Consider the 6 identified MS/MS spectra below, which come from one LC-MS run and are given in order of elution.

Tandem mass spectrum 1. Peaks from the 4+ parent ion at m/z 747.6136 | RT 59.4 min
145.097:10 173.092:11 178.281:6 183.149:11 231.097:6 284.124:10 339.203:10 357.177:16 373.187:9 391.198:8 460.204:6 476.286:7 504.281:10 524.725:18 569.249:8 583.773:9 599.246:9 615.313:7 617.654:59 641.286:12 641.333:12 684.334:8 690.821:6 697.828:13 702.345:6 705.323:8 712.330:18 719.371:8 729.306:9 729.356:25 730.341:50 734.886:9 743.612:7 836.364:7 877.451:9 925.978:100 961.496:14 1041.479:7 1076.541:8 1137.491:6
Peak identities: [(734.886, "y13^2"), (877.451, "y16^2"), (925.978, "y17^2"), (617.654, "y17^3"), (961.496, "y18^2"), (641.333, "y18^3"), (1076.541, "y20^2"), (173.092, "b2"), (705.323, "b7"), (836.364, "b8"), (1137.491, "b11"), (145.097, "a2"), (231.097, "int. TE"), (284.124, "int. PGE"), (357.177, "int. QLD")]
Best hit: TASASC[+71.0371]LMTEAPGEVSDAQLDELHLSIK
Chance of being right: 0.90
Protein's organism: Bacillus subtilis

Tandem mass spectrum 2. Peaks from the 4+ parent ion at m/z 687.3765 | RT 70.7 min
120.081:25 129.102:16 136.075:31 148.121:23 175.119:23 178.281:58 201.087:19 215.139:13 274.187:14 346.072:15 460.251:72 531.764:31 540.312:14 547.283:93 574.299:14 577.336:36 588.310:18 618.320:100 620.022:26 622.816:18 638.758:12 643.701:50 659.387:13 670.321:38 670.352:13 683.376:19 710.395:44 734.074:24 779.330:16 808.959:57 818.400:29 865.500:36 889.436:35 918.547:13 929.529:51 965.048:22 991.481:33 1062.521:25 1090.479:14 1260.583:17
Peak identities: [(175.119, "y1"), (274.187, "y2"), (460.251, "y4"), (547.283, "y5"), (618.320, "y6"), (818.400, "y8"), (889.436, "y9"), (808.959, "b17^2"), (865.500, "b18^2"), (929.529, "b19^2"), (965.048, "b20^2"), (201.087, "int. AE"), (215.139, "int. TL")]
Best hit: LGSNAGIIGTLVLAHQALQAEAASGEVR
Chance of being right: 0.90
Precursor error: -0.2 ppm
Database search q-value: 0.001
Protein's organism: Bacillus subtilis

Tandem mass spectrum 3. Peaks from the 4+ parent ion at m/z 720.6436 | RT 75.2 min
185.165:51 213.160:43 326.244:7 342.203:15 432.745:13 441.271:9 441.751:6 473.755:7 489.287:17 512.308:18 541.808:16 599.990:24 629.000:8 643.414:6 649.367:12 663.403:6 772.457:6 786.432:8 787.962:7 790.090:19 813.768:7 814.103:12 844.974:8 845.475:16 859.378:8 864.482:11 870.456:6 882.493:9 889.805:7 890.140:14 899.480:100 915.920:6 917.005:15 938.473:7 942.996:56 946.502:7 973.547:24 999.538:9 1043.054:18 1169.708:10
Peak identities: [(643.414, "y7"), (772.457, "y8"), (946.502, "y9"), (473.755, "y9^2"), (786.432, "y14^2"), (899.480, "y16^2"), (599.990, "y16^3"), (942.996, "y17^2"), (629.000, "y17^3"), (999.538, "y18^2"), (1043.054, "y19^2"), (790.090, "y22^3"), (813.768, "y23^3"), (889.805, "y25^3"), (213.160, "b2"), (342.203, "b3"), (441.271, "b4"), (512.308, "b5"), (882.493, "b9"), (864.482, "b9-H2O"), (185.165, "a2"), (814.103, "y23^3 isotope"), (890.140, "y25^3 isotope")]
Best hit: VIEVAPSVSLSPELRDQIC[+71.0371]EAAVALAK
Chance of being right: 0.90
Protein's organism: Bacillus subtilis

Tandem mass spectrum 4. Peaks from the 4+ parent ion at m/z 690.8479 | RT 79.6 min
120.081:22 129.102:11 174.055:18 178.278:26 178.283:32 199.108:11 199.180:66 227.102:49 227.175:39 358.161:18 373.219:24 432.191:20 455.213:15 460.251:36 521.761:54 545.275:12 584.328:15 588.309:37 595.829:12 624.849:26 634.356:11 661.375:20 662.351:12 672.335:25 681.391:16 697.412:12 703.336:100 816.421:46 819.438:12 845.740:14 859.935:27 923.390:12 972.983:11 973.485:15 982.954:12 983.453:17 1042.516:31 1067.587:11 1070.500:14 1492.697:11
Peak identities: [(373.219, "y3"), (460.251, "y4"), (588.309, "y5"), (703.336, "y6"), (816.421, "y7"), (1042.516, "y9"), (521.761, "y9^2"), (227.175, "b2"), (584.328, "b5"), (697.412, "b6"), (199.180, "a2"), (199.108, "int. PT"), (227.102, "int. PE"), (358.161, "int. LED"), (455.213, "int. PELD"), (120.081, "Imm-F")]
Best hit: LILEDLMEANKDFWPELDQSPTR
Chance of being right: 0.90
Precursor error: +5.4 ppm
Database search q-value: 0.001
Protein's organism: Bacillus subtilis

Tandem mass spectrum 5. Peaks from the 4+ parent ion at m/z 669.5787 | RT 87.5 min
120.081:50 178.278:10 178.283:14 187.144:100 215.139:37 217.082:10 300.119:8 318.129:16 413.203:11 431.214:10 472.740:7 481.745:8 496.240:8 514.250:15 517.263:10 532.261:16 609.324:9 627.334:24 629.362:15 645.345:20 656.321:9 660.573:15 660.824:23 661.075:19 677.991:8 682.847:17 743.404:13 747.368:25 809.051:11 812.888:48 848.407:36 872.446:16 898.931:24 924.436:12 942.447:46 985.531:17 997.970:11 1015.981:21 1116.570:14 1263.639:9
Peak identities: [(629.362, "y6"), (743.404, "y7"), (872.446, "y8"), (985.531, "y9"), (1116.570, "y10"), (1263.639, "y11"), (682.847, "y12^2"), (747.368, "y13^2"), (812.888, "y14^2"), (848.407, "y15^2"), (898.931, "y16^2"), (942.447, "y17^2"), (1015.981, "y18^2"), (215.139, "b2"), (431.214, "b4"), (532.261, "b5"), (645.345, "b6"), (413.203, "b4-H2O"), (514.250, "b5-H2O"), (627.334, "b6-H2O"), (187.144, "a2"), (217.082, "int. TD"), (300.119, "int. TDT-H2O"), (318.129, "int. TDT"), (120.081, "Imm-F")]
Best hit: TITDTLFSTAMETFMLENPDAAKK
Chance of being right: 0.99
Precursor error: -0.5 ppm
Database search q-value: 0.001
Protein's organism: Bacillus subtilis

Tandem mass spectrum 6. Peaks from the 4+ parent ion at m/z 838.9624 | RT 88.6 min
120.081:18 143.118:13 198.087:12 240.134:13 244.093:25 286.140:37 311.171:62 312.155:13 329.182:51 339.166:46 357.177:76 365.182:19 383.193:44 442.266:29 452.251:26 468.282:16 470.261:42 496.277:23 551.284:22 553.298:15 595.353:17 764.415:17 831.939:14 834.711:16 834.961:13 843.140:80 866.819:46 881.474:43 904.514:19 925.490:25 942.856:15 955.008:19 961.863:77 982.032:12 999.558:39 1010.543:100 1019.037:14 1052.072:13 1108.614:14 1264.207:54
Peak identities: [(881.474, "y16^2"), (1052.072, "y19^2"), (1108.614, "y20^2"), (1264.207, "y23^2"), (843.140, "y23^3"), (866.819, "y24^3"), (904.514, "y25^3"), (942.856, "y26^3"), (961.863, "y27^3"), (999.558, "y28^3"), (244.093, "b3"), (357.177, "b4"), (470.261, "b5"), (339.166, "b4-H2O"), (452.251, "b5-H2O"), (329.182, "a4"), (442.266, "a5"), (834.711, "prec-NH3^4"), (286.140, "int. LGD"), (834.961, "prec-NH3^4 isotope")]
Best hit: EGGILGDLAPTLLDLLGVEKPKEM[Oxidation]TGTSLIQK
Chance of being right: 0.90
Precursor error: -0.2 ppm
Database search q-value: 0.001
Protein's organism: Bacillus subtilis

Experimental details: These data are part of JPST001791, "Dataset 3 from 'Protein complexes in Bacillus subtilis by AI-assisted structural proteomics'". The sample under study is from Bacillus subtilis subsp. subtilis str. 168. Cells crosslinked in suspension with DSSO, lysed; soluble proteome fractionated by protein SEC into pools; tryptic digestion; crosslinked peptides enriched by SCX and separated by peptide SEC; Orbitrap Fusion Lumos or Q Exactive HF LC-MS/MS. Sample details: strain: 168; material: cells, soluble proteome; treatment: in-cell crosslinking with DSSO; extract: crosslinked peptides enriched by cation exchange and size exclusion chromatography. Protein digestion was performed with trypsin. Which instrument? Orbitrap Fusion Lumos.